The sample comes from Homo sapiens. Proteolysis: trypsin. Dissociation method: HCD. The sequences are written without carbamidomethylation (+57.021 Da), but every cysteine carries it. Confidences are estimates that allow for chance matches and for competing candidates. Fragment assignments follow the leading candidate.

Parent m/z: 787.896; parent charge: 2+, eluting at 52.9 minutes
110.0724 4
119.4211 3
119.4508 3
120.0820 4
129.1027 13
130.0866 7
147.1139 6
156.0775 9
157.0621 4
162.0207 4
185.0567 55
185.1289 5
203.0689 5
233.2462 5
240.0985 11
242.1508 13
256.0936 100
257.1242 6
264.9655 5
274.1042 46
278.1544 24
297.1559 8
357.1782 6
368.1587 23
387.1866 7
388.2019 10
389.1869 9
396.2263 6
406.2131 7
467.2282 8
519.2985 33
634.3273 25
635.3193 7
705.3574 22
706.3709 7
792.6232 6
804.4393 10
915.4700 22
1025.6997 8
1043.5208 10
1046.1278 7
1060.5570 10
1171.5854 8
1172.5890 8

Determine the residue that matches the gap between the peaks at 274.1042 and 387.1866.
Between the peaks lies a gap of 113.0824, matching leucine or isoleucine (L/I), for which the residue mass is 113.0841.

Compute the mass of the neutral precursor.
The value is 1573.777 Da, the product of (m/z − 1.00728) and 2.

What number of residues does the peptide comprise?
14 residues in total.

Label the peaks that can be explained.
129.1027 = y1-18; 130.0866 = y1-17; 147.1139 = y1; 185.0567 = b2-18; 185.1289 = internal AI; 203.0689 = b2; 242.1508 = internal IQ; 256.0936 = b3-18; 257.1242 = internal QQ; 274.1042 = b3; 278.1544 = y2; 357.1782 = internal N(+0.98)LQ; 387.1866 = b4; 388.2019 = y3-18; 389.1869 = y3-17; 406.2131 = y3; 519.2985 = y4; 634.3273 = y5; 705.3574 = y6; 804.4393 = y7; 915.4700 = y8-17; 1043.5208 = y9-17; 1060.5570 = y9; 1171.5854 = y10-17; 1172.5890 = y10-17 13C

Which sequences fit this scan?
#1 DSAIQQQVAN(+0.98)LQMK [very high]

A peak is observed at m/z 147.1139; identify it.
The peak at m/z 147.1139 is y1: the last residue (K), charge 1+.

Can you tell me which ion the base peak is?
m/z 256.0936 = b3-18; the first 3 residues (DSA), charge 1+ after loss of water.

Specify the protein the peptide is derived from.
Cytoplasmic dynein 1 heavy chain 1 (DYNC1H1, Q14204), residues 1229 to 1242.